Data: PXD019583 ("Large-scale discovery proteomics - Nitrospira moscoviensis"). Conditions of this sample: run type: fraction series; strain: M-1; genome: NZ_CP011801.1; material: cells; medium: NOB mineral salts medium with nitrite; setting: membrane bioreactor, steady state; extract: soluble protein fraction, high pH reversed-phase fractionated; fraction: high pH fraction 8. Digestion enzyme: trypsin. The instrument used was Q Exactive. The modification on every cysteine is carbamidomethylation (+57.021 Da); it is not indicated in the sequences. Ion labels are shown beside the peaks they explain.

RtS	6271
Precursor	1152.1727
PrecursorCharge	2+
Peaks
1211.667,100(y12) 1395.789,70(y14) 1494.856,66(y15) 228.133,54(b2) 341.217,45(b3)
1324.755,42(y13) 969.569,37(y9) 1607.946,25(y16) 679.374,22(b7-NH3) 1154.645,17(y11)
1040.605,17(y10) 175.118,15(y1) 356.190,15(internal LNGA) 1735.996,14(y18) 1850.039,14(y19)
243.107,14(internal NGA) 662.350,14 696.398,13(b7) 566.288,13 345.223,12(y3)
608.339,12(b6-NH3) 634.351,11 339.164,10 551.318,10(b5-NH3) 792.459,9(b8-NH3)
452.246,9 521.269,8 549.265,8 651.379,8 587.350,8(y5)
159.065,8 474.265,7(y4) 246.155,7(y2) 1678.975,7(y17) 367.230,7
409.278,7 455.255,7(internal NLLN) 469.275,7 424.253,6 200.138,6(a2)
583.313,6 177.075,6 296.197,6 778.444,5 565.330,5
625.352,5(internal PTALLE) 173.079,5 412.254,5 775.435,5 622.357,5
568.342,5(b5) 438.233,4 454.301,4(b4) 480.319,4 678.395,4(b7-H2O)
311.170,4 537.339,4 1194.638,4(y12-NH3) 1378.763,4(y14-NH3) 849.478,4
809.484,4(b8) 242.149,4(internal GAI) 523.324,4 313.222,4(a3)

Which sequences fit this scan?
LNLLNGAIVAIGNAPTALLEVAR 99%